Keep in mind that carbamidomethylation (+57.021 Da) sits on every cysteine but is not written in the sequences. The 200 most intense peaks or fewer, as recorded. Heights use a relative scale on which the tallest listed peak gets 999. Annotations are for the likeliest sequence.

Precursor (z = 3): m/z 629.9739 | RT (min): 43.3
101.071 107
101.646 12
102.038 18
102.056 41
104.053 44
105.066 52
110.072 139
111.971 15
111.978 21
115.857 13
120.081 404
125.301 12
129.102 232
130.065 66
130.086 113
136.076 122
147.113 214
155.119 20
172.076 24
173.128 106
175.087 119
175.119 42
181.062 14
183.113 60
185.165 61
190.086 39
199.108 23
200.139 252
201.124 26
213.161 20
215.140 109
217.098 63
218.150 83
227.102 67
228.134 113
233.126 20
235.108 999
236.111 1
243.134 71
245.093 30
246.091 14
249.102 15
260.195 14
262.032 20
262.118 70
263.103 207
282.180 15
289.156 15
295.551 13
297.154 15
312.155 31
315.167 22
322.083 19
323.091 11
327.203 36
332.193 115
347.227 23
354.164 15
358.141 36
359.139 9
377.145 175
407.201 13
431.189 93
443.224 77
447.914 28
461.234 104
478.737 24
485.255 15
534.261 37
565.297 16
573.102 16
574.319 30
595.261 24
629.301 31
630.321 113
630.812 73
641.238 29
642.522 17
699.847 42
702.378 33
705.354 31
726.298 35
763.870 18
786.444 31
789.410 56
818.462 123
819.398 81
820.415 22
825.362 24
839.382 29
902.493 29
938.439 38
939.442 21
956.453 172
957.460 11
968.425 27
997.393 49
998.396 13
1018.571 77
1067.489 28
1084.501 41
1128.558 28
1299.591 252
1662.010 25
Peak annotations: {"101.071": "Imm-Q", "102.056": "Imm-E", "104.053": "Imm-M", "110.072": "Imm-H", "120.081": "Imm-F", "129.102": "y1-H2O+", "130.086": "y1-NH3+", "147.113": "y1+", "185.165": "int LV-CO", "200.139": "y2-H2O+", "201.124": "y2-NH3+", "213.161": "int LV", "215.140": "int IE-CO", "218.150": "y2+", "228.134": "int NL", "235.108": "a2+", "236.111": "a2+ iso1", "243.134": "int IE", "245.093": "b2-H2O+", "246.091": "int NM", "262.118": "int FN", "263.103": "b2+", "315.167": "y3-NH3+", "327.203": "int NLV", "332.193": "y3+", "359.139": "b3-H2O+", "377.145": "b3+", "443.224": "y4-H2O+", "461.234": "y4+", "478.737": "y8++", "534.261": "y9-NH3++", "574.319": "y5+", "699.847": "y12++", "705.354": "y6+", "819.398": "y7+", "938.439": "y8-H2O+", "939.442": "y8-H2O+ iso1", "956.453": "y8+", "957.460": "y8+ iso1", "1067.489": "y9-NH3+", "1084.501": "y9+", "1299.591": "y11+"}
Plausible peptides:
1. DFNLVSQQHNMIENAK - high
Molecular formula: C80H126N24O27S
Calculated monoisotopic mass: 1886.8945 Da
Precursor error: +2.8 ppm
Observed mass: 1886.900 Da
Probable co-eluting peptide: MPEISGEEVLR, charge 2, m/z 630.32; its peaks: y1+ 175.119, b3+ 358.141, y6+ 702.378, y7+ 789.410, y8+ 902.493

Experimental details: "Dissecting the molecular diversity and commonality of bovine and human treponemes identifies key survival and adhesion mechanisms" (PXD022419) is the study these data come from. Experimental condition: organism: Treponema pedis; material: cell pellet. Protease: trypsin. The instrument used was Q Exactive.